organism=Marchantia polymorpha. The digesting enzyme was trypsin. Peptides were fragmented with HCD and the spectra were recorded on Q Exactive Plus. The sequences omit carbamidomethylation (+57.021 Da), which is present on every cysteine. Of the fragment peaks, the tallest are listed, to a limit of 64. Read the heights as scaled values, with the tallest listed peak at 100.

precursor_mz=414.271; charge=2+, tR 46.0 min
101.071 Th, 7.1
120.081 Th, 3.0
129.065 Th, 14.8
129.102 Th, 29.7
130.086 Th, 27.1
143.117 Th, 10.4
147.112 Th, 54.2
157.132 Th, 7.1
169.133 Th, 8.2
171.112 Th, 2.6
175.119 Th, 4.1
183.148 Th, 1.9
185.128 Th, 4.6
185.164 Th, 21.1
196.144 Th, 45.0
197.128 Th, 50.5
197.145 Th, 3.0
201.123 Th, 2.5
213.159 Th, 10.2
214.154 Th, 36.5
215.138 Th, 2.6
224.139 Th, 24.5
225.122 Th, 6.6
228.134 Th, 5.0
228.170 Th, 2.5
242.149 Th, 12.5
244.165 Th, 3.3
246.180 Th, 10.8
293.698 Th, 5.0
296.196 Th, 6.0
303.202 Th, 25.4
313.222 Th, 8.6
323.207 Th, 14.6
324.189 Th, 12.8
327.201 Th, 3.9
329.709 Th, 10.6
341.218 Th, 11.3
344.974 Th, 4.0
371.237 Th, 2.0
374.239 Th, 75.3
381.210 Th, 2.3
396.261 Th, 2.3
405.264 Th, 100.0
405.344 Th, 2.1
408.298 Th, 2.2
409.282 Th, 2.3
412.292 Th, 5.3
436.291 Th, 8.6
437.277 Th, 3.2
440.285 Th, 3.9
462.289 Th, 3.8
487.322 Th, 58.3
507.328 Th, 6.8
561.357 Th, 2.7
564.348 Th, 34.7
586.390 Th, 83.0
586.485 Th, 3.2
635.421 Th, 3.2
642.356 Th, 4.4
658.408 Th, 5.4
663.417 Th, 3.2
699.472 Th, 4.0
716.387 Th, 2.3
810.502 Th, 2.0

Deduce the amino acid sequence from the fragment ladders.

Precursor neutral mass is 826.527 Da (m/z 414.271, charge state 2+).

y-ion ladder, read starting at the C-terminus, from H2O plus a proton (19.018):
y1 147.112: +128.094 = K
y2 246.180: +99.068 = V
y3 303.202: +57.022 = G
y4 374.239: +71.037 = A
y5 487.322: +113.083 = L/I
y6 586.390: +99.068 = V
y7 699.472: +113.082 = L/I
MH+ minus the last y ion: 128.06 = Q

Series: b; read from: N-terminus; start: a proton (1.007):
b2 242.149: +241.142 = a gap consistent with L/I + Q
b3 341.218: +99.069 = V

So the match is QIVIAGVK, and its mass works out to 826.528 Da. The ladders do not distinguish L from I.

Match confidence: 99%
Fragment assignments: {"101.071": "a1", "129.065": "AG internal", "129.102": "y1-H2O", "130.086": "y1-NH3", "147.112": "y1", "157.132": "IA-CO internal", "185.128": "IA internal", "185.164": "IV-CO internal", "213.159": "IV internal", "214.154": "a2", "224.139": "b2-H2O", "225.122": "b2-NH3", "228.134": "AGV internal", "228.170": "y2-H2O", "242.149": "b2", "244.165": "y5²⁺", "246.180": "y2", "293.698": "y6²⁺", "303.202": "y3", "313.222": "a3", "323.207": "b3-H2O", "324.189": "b3-NH3", "341.218": "b3", "374.239": "y4", "405.264": "parent-H2O²⁺", "436.291": "b4-H2O", "437.277": "b4-NH3", "487.322": "y5", "507.328": "b5-H2O", "564.348": "b6-H2O", "586.390": "y6", "663.417": "b7-H2O", "699.472": "y7"}